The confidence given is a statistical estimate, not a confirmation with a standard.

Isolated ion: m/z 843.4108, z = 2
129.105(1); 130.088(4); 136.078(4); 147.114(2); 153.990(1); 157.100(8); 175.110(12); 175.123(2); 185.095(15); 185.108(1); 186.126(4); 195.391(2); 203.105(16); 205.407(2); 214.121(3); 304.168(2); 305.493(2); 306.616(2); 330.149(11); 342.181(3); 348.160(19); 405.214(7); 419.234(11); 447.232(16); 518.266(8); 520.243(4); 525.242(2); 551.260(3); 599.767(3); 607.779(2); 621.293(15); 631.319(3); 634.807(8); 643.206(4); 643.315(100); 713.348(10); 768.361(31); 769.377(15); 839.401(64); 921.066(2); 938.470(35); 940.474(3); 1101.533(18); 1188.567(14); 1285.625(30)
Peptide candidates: {"(ac)-RTTPSYVAFTDTER": "strong"}
PTMs: acetylation on the N-terminus
Formula: C73H112N20O26
Calculated mass: 1684.8057 Da
Precursor error: +0.8 ppm
Intensity explained: 86%
Cleavages seen: 11 of 13
Neutral mass: 1684.807 Da
Order not fixed by the main ion series: R1-T3
Matched peaks: 136.08: imm. Y, 157.10: int(PS-CO), 175.11: int(TT-CO), 175.12: y1, 185.10: int(PS), 203.11: int(TT), 304.17: y2, 330.15: int(PSY-H2O), 348.16: int(PSY), 405.21: y3, 419.23: int(VAFT), 447.23: int(PSYV), 518.27: int(PSYVA), 520.24: y4, 621.29: y5, 634.81: y11-NH3 2+, 643.32: y11 2+, 768.36: y6, 839.40: y7, 938.47: y8, 1101.53: y9, 1188.57: y10, 1285.63: y11

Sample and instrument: The sample originates from Homo sapiens. The peptide ions were fragmented by HCD.